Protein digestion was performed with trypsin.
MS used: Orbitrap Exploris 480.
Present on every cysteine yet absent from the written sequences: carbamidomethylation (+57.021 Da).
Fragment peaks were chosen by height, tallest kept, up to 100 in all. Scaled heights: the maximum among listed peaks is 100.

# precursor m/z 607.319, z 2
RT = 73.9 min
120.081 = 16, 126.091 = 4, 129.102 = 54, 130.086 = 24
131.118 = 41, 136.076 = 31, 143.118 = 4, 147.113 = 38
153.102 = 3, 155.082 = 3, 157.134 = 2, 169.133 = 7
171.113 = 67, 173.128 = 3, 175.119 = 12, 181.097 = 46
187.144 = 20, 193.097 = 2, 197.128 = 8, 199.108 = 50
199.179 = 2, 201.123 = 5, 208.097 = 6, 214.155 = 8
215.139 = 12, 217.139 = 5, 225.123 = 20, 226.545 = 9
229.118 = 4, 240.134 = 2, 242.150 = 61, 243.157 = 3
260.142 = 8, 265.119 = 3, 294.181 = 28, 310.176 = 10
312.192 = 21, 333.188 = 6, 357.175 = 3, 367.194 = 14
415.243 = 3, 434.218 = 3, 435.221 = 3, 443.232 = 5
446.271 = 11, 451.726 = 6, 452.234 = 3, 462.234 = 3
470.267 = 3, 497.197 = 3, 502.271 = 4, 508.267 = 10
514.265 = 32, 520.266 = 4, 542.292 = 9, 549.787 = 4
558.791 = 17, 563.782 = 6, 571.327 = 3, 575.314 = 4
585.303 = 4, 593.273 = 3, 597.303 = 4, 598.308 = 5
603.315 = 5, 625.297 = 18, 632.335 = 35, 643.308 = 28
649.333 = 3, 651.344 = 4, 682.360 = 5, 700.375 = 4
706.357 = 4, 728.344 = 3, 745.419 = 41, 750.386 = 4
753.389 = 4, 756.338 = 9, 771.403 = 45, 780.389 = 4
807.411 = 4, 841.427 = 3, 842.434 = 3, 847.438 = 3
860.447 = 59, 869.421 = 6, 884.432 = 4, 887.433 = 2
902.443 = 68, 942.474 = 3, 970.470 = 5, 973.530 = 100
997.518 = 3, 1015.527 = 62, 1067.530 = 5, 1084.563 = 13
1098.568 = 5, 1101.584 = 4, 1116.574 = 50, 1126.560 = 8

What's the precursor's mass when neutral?
That works out to 1212.623 Da: (m/z − 1.00728) × 2.

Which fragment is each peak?
147.113	y1
310.176	y2
367.194	y3
514.265	y4
643.308	y5
771.403	y6
902.443	y7
451.726	y7^2
1015.527	y8
508.267	y8^2
1116.574	y9
558.791	y9^2
199.108	b2
312.192	b3
443.232	b4
571.327	b5
700.375	b6
847.438	b7
1067.530	b9
129.102	y1-H2O
130.086	y1-NH3
625.297	y5-H2O
753.389	y6-H2O
884.432	y7-H2O
997.518	y8-H2O
1098.568	y9-H2O
549.787	y9-H2O^2
181.097	b2-H2O
294.181	b3-H2O
682.360	b6-H2O
887.433	b8-NH3
171.113	a2
598.308	parent-H2O^2
187.144	internal TL-CO
197.128	internal TL-H2O
215.139	internal TL
260.142	internal MK
462.234	internal KEFG
502.271	internal LMKE
120.081	Imm-F
136.076	Imm-Y

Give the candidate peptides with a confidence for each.
PTLMKEFGYK 99%

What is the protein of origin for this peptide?
Large ribosomal subunit protein uL5 (rplE, H9UD85), residues 18 to 27.